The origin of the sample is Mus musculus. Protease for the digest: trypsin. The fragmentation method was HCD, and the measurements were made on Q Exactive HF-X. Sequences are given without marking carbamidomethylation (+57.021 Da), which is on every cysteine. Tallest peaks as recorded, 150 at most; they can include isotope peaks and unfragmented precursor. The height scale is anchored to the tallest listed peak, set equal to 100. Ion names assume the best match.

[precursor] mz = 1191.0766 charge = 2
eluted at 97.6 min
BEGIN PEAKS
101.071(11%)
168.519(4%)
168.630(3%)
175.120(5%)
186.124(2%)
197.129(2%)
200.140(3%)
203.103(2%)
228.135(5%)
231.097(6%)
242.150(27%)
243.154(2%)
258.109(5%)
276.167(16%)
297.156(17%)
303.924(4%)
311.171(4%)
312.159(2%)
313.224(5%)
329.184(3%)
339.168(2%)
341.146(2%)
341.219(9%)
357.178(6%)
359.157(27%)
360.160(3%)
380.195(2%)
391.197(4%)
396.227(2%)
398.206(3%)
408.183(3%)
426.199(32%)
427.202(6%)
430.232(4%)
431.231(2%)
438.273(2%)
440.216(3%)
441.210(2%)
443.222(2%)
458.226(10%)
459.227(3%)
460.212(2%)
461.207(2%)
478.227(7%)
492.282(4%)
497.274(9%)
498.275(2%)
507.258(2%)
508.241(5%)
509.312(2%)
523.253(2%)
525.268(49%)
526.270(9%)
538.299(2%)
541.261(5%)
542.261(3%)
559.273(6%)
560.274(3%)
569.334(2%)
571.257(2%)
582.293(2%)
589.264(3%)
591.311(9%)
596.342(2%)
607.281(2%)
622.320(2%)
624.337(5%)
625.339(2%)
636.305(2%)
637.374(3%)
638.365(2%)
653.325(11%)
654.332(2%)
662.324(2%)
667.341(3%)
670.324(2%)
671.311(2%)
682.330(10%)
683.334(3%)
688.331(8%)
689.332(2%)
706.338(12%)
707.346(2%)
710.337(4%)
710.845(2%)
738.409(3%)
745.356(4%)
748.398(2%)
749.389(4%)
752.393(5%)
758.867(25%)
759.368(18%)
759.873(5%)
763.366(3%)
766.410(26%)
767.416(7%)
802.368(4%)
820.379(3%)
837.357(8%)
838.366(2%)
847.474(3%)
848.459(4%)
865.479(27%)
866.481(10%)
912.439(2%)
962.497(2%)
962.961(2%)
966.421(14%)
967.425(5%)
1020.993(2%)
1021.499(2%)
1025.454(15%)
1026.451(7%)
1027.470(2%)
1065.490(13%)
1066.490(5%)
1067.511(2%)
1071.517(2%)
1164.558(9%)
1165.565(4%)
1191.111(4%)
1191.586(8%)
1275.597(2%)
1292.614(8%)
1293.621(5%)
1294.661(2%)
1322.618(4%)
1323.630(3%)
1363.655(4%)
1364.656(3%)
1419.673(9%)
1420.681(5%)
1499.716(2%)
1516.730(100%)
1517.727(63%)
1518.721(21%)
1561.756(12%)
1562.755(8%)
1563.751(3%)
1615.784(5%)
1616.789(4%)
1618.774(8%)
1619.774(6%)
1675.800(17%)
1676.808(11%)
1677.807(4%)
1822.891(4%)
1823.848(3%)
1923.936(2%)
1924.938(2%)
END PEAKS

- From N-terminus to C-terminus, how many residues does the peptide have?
  Its length is 22 residues.

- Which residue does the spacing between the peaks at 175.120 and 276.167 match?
  The gap comes to 101.047. The residue that fits is threonine (T), residue mass 101.048.

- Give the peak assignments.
  101.071 is immonium Q, 175.120 is y1, 203.103 is a2, 231.097 is b2, 276.167 is y2, 311.171 is internal QVT-H2O, 329.184 is internal QVT, 339.168 is internal EQV-H2O, 341.146 is b3-H2O, 357.178 is internal EQV, 359.157 is b3, 360.160 is internal VEM, 391.197 is y3, 398.206 is internal PTAQ, 430.232 is a4, 431.231 is a4 iso1, 440.216 is b4-H2O, 458.226 is b4, 459.227 is internal VVEM, 460.212 is y4-H2O, 478.227 is y4, 497.274 is internal PTAQV, 498.275 is internal PTAQV iso1, 541.261 is b5-H2O, 542.261 is b5-H2O iso1, 559.273 is b5, 560.274 is b5 iso1, 591.311 is y5, 596.342 is internal PTAQVV, 682.330 is y12^2+, 688.331 is b6-H2O, 689.332 is b6-H2O iso1, 706.338 is b6, 707.346 is b6 iso1, 745.356 is b7-H2O, 763.366 is b7, 802.368 is b8-H2O, 820.379 is b8, 966.421 is y8, 967.425 is y8 iso1, 1065.490 is y9, 1066.490 is y9 iso1, 1067.511 is y20-NH3^2+, 1071.517 is b11-H2O, 1164.558 is y10, 1165.565 is y10 iso1, 1275.597 is y11-NH3, 1292.614 is y11, 1293.621 is y11 iso1, 1363.655 is y12, 1364.656 is y12 iso1, 1561.756 is y14, 1562.755 is y14 iso1, 1563.751 is y14 iso2, 1618.774 is y15, 1619.774 is y15 iso1, 1675.800 is b16, 1676.808 is b16 iso1, 1677.807 is b16 iso2

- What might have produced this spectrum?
  TEQVTFGGPTAQVVEMDLSDTR, 0.90

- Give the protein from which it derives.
  Isoform 2 of Synemin (Synm, Q70IV5-2), residues 1137 to 1158 (other genes whose proteins hold it: 1).